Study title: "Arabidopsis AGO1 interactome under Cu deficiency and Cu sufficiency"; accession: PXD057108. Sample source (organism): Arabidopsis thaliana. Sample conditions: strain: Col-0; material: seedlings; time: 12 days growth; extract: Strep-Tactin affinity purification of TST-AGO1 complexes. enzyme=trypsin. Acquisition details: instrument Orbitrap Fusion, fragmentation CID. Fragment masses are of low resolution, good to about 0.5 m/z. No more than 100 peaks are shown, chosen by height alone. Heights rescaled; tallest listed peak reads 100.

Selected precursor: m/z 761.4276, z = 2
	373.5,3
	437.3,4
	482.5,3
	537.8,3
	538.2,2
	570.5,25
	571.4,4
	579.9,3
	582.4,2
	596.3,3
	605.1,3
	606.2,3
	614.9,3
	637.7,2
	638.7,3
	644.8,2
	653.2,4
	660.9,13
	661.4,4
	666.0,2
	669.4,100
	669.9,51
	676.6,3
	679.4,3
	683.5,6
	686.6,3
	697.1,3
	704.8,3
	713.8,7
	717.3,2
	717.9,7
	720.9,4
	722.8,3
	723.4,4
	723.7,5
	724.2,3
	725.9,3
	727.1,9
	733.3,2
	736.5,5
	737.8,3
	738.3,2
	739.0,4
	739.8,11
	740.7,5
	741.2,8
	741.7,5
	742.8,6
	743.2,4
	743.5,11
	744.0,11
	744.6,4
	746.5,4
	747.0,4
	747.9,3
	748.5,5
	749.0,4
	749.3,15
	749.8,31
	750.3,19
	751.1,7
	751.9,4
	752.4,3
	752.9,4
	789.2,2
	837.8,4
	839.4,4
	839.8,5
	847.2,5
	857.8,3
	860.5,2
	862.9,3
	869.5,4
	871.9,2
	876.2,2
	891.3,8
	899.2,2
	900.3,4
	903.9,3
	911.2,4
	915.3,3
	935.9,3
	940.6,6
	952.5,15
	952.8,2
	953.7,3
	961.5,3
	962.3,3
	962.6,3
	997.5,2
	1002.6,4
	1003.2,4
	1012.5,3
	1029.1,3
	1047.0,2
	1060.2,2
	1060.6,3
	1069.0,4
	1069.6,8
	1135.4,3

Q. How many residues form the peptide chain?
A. A total of 14 residues.

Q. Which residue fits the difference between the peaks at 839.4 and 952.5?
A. The gap amounts to 113.1; the matching residue is leucine or isoleucine (L/I) at residue mass 113.1.

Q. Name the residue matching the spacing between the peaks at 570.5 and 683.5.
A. The observed gap, 113.0, agrees with the residue mass of leucine or isoleucine (L/I), 113.1.

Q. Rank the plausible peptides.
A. {"ALPNGEAWIPNLVK": "very high"}

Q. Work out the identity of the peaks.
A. 570.5: y5 | 683.5: y6 | 940.6: y8 | 669.4: y12++ | 582.4: b6 | 839.4: b8 | 952.5: b9 | 571.4: y5 M+1

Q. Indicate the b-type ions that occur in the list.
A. b6, b8 and b9.

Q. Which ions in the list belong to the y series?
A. y5, y6, y8 and y12.

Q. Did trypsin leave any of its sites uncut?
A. None present.

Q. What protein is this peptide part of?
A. Translocase of chloroplast 33, chloroplastic (TOC33, O23680), residues 222 to 235 (not unique: other genes encoding it, 2).